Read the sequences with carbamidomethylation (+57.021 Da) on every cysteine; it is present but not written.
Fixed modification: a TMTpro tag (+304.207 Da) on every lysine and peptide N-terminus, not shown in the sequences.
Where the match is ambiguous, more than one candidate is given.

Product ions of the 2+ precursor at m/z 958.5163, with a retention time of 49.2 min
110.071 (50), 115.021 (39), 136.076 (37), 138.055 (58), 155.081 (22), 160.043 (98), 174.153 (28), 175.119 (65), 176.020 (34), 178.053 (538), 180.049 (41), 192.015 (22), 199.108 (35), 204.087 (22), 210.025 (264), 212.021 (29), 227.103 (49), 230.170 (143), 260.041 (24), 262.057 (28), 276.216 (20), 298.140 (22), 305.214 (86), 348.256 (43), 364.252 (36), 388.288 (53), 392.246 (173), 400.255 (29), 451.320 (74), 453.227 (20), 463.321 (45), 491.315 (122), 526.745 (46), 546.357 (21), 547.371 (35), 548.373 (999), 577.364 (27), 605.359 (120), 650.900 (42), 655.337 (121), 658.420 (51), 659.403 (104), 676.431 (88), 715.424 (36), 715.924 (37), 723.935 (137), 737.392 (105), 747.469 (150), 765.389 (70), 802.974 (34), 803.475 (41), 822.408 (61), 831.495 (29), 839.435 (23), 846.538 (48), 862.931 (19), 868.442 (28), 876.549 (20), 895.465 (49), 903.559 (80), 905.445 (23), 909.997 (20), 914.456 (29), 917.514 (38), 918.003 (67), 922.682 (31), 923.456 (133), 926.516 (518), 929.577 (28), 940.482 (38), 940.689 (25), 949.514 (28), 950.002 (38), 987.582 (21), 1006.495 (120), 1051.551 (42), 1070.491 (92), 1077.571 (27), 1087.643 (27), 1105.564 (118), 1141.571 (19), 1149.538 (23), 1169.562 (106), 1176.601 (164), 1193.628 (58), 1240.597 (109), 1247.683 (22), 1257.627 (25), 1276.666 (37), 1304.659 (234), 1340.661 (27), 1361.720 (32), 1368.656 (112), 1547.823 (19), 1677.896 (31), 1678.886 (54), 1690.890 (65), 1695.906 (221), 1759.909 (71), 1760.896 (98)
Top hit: SVNCGTM[Oxidation]VAQPK
Estimated probability: 99%
Intensity explained: 54%
Neutral mass: 1915.018 Da
Order taken from the database: none
Assignments: y1 = 451.320, y2 = 548.373, y3 = 676.431, y4 = 747.469, y5 = 846.538, b1 = 392.246, b2 = 491.315, b3 = 605.359, b4 = 765.389, b5 = 822.408, b6 = 923.456, b7 = 1070.491, b8 = 1169.562, b9 = 1240.597, b10 = 1368.656, y3-H2O = 658.420, y3-NH3 = 659.403, y6-CH4SO = 929.577, y8-CH4SO = 1087.643, y10-CH4SO = 1361.720, b6-H2O = 905.445, b7-CH4SO = 1006.495, b8-CH4SO = 1105.564, b9-CH4SO = 1176.601, b10-CH4SO = 1304.659, a1 = 364.252, a2 = 463.321, a3 = 577.364, a4 = 737.392, a6 = 895.465, a8 = 1141.571, a10 = 1340.661, prec-CH4SO++ = 926.516, prec-H2O++ = 949.514, prec-NH3++ = 950.002, intact tag = 305.214

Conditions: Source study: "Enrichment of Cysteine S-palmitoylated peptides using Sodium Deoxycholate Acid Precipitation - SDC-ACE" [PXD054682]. The study's record names Acyrthosiphon pisum and Mus musculus. Sample conditions: material: tissue membrane protein fraction (pooled TMT mix of six tissues); tmt channels: kidney, heart, brain, liver, brown adipose tissue, white adipose tissue (2 replicates each), tissue mixture; extract: SDC-ACE enriched de-palmitoylated peptides; method: TMTpro labelling, high pH RP fractionation, Orbitrap Exploris 480, HCD; fraction: high pH fraction 04. Protein digestion was performed with trypsin. Ion dissociation was performed by HCD.